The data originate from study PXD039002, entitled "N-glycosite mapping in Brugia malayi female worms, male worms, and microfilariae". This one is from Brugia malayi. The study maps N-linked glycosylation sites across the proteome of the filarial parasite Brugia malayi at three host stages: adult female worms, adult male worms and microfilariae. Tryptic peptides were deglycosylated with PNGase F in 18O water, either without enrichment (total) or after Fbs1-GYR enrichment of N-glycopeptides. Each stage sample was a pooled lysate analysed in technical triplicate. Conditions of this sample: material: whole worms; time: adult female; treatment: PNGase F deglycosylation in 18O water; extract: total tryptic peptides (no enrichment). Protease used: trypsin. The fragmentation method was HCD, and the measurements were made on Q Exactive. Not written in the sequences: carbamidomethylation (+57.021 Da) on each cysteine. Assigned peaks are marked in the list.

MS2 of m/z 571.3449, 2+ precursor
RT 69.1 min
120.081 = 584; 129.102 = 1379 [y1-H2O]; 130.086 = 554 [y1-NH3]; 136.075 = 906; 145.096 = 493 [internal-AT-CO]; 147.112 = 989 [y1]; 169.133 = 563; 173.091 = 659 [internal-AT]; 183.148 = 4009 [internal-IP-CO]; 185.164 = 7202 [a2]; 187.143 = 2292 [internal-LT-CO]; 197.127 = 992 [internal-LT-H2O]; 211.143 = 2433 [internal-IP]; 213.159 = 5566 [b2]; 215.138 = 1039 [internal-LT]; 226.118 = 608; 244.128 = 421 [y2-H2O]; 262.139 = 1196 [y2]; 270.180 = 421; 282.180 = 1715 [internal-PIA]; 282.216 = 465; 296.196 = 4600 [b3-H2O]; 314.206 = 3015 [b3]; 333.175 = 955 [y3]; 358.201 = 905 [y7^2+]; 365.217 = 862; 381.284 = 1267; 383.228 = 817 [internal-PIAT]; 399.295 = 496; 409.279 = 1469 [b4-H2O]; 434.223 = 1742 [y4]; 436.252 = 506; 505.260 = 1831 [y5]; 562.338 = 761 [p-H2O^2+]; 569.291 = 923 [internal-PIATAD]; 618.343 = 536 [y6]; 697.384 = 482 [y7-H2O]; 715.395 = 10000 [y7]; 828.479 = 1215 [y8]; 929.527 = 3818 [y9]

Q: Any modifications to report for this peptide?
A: No, none.

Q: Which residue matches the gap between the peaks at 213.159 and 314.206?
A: The two peaks differ by 101.047; this matches threonine (T), residue mass 101.048.

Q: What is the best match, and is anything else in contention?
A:
* VLTIPIATADK - very high, 99%

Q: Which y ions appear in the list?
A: y1, y2, y3, y4, y5, y6, y7, y8 and y9.

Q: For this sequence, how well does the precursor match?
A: The calculated value is m/z 571.3450, and the resulting error is -0.2 ppm.

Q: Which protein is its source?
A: Phosphoglucomutase/phosphomannomutase, C-terminal domain containing protein (A0A5S6PTA1), residues 285 to 295; it is shared, with other genes numbering 1.

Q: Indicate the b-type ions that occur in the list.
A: b2 and b3.